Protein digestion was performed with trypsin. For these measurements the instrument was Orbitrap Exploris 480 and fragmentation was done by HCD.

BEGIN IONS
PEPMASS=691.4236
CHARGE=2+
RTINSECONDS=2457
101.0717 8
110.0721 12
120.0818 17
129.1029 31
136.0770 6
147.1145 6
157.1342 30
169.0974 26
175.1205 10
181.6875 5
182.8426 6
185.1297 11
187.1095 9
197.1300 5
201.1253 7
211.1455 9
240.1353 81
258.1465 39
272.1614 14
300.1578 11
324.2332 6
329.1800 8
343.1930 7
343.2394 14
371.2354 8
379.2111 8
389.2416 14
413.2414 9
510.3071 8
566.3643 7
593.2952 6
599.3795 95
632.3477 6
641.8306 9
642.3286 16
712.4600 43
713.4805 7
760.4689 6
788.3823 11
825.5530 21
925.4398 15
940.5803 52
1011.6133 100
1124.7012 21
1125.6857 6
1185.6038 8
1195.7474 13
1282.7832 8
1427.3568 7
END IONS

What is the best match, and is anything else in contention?
VSAIADILPILEK
Est. probability: 0.99

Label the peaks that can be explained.
ion	m/z
y1-H2O	129.10
y1	147.11
internal AI-CO	157.13
b2-H2O	169.10
internal AI	185.13
b2	187.11
internal LP	211.15
b3-H2O	240.14
b3	258.15
internal SAI	272.16
internal IAD	300.16
internal ILP	324.23
a4	343.24
b4	371.24
y3	389.24
internal IADI	413.24
y5	599.38
y6	712.46
y7	825.55
y8	940.58
y9	1011.61
y10	1124.70
y11	1195.75
y12	1282.78